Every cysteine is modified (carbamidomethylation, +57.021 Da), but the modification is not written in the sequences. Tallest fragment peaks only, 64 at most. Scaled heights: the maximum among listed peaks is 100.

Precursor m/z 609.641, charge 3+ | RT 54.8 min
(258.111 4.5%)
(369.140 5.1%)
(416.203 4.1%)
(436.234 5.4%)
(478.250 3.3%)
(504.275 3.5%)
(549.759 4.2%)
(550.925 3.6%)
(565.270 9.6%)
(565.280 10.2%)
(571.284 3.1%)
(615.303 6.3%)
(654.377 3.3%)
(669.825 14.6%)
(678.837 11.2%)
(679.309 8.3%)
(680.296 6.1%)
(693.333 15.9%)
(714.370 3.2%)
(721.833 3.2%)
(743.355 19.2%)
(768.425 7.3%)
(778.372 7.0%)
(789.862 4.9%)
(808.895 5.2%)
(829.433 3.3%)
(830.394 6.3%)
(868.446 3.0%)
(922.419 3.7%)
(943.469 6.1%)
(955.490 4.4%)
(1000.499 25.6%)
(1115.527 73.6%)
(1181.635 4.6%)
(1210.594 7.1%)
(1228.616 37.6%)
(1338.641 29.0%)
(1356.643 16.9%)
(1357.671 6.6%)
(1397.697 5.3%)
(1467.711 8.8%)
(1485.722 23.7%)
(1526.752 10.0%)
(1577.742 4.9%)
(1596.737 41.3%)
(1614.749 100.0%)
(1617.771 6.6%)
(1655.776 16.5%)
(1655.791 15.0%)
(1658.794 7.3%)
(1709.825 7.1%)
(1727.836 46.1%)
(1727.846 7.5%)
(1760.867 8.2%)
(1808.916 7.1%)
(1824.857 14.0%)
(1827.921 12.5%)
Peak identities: y3 (436.234); y4 (565.270); y5 (693.333); y6 (830.394); y7 (943.469); y8 (1000.499); y9 (1115.527); y10 (1228.616); y11 (1356.643); y11++ (678.837); y12 (1485.722); y12++ (743.355); y13 (1614.749); y14 (1727.836); y9-NH3++ (549.759); y10-H2O (1210.594); y11-H2O (1338.641); y11-H2O++ (669.825); y12-H2O (1467.711); y13-H2O (1596.737); y14-H2O (1709.825)
Top candidate: VLEEQLN[+0.9840]GLHQEFNR
Certainty: confident
Formula: C79H123N23O27
Calculated monoisotopic mass: 1825.8959 Da
Explained intensity: 69%
Bonds covered: 12 of 14
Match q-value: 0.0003
Observed mass: 1825.901 Da

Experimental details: Digestion protease: trypsin. Measured on timsTOF HT.